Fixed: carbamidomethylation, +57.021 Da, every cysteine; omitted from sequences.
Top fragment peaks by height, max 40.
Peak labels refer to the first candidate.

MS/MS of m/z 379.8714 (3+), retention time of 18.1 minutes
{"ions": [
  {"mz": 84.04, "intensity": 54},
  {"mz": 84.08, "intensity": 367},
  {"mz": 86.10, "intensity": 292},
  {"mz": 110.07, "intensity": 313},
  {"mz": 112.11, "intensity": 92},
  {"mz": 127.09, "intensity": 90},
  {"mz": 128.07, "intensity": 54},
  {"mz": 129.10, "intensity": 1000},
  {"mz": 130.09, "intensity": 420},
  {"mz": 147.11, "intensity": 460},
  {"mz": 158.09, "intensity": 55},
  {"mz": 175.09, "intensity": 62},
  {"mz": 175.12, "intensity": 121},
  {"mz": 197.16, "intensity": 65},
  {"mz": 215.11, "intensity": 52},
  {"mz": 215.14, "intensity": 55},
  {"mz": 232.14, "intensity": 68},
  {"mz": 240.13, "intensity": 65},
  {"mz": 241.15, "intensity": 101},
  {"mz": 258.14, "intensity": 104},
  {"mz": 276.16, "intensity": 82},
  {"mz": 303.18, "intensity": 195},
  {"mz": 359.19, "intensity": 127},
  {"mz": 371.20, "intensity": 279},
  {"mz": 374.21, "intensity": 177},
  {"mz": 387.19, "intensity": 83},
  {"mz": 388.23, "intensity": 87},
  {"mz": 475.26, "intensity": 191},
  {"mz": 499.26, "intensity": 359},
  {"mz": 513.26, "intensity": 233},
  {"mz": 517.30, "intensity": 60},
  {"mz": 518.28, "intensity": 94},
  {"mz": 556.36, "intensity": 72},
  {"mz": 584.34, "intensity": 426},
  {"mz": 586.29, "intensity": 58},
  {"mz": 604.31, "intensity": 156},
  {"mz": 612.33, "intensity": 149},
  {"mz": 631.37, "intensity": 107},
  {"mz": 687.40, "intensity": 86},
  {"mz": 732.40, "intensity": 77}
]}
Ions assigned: 175.12 y1, 232.14 y2, 303.18 y3, 374.21 y4, 475.26 y5, 604.31 y6, 732.40 y7, 158.09 y1-NH3, 215.11 y2-NH3, 586.29 y6-H2O, 112.11 a1, 241.15 a2, 84.04 immonium E-H2O, 84.08 immonium K-NH3, 86.10 immonium L/I, 110.07 immonium H
Top hit: [Delta:H(2)C(2)]-LEHKETAAGR, probability 80%
Precursor neutral mass: 1136.592 Da

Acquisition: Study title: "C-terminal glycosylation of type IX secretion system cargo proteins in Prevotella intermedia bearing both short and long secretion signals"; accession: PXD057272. The sample was sourced from Prevotella intermedia ATCC 25611 = DSM 20706. Proteins were digested with trypsin. The instrument in this experiment was Orbitrap Fusion Lumos.